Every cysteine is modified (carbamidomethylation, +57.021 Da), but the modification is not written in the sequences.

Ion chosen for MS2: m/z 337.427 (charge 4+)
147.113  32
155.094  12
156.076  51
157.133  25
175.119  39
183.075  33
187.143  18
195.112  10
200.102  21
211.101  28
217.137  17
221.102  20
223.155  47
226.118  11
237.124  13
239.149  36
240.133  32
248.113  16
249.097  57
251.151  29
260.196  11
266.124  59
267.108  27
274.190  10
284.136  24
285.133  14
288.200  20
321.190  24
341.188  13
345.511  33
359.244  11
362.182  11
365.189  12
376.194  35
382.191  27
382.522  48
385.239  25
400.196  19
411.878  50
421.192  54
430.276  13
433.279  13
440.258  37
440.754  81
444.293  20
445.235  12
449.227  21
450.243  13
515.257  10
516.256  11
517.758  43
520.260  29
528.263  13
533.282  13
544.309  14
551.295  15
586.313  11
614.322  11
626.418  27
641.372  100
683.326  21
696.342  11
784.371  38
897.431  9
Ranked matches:
* LAQHITYVHQH (prob. 99%)
Calculated monoisotopic mass: 1345.6891 Da
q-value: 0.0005
From protein: DNA replication licensing factor MCM7 (Mcm7, A0A8C2MVH8)
Residues: 533-543
Protein's organism: Cricetulus griseus
Observed mass: 1345.679 Da
Termini: one end was not made by the enzyme
Order taken from the database: A2-Q3
Fragment annotation: 156.076 (y1) | 157.133 (a2) | 211.101 (y3++) | 266.124 (y2-H2O) | 267.108 (y2-NH3) | 284.136 (y2) | 345.511 (y8+++) | 365.189 (int VHQ) | 400.196 (int YVH) | 411.878 (y10+++) | 421.192 (y3) | 449.227 (y7++) | 450.243 (b4) | 515.257 (int HITY) | 517.758 (y8++) | 520.260 (y4) | 683.326 (y5) | 784.371 (y6)

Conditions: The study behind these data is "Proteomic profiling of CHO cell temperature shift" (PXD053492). Sample source (organism): Cricetulus griseus. Sample details: strain: CHO-K1 (monoclonal antibody producing); material: cells; medium: SFM-II; treatment: temperature shift to 31 °C. The protease here was trypsin. Recorded with HCD fragmentation (instrument: Orbitrap Eclipse).